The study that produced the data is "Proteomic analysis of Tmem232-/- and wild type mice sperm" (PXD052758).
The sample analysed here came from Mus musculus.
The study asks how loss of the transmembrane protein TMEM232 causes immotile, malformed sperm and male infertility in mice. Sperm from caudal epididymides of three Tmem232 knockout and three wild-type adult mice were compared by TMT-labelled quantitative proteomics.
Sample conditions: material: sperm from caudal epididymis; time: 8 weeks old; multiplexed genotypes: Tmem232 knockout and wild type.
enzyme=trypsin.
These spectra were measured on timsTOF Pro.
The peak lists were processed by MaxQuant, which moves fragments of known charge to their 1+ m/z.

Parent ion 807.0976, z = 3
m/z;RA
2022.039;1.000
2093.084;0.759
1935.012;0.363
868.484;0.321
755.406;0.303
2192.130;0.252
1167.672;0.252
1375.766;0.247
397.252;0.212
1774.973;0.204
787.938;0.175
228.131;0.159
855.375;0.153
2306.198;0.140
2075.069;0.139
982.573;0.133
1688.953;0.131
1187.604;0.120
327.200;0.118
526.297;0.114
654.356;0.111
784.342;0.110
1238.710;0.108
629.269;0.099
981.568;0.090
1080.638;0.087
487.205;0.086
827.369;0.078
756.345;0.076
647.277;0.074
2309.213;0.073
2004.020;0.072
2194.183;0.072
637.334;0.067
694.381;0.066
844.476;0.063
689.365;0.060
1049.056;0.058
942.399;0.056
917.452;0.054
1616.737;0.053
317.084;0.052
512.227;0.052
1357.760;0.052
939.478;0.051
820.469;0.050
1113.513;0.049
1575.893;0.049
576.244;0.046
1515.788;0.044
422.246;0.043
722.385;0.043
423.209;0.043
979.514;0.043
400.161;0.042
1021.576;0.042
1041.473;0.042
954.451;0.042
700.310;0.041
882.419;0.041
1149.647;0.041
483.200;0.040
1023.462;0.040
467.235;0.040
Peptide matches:
* INVASC[+57.0215]SLGAAHASVILTQEHLK | 99%
Modified residues: carbamidomethylation on C6
Monoisotopic mass: 2418.2689 Da
Cleavages seen: 18 of 22
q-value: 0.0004
Precursor neutral mass: 2418.271 Da
Order not shown by the fragments: G9-A11, H21-K23
Peak assignments: 228.131: b2, 327.200: b3, 397.252: y3, 526.297: y4, 637.334: y5-NH3, 654.356: y5, 755.406: y6, 787.938: y15++, 844.476: y16++, 868.484: y7, 981.568: y8, 1080.638: y9, 1149.647: y10-H2O, 1167.672: y10, 1238.710: y11, 1357.760: y12-H2O, 1375.766: y12, 1774.973: y17, 1935.012: y18, 2004.020: y19-H2O, 2022.039: y19, 2075.069: y20-H2O, 2093.084: y20, 2192.130: y21, 2306.198: y22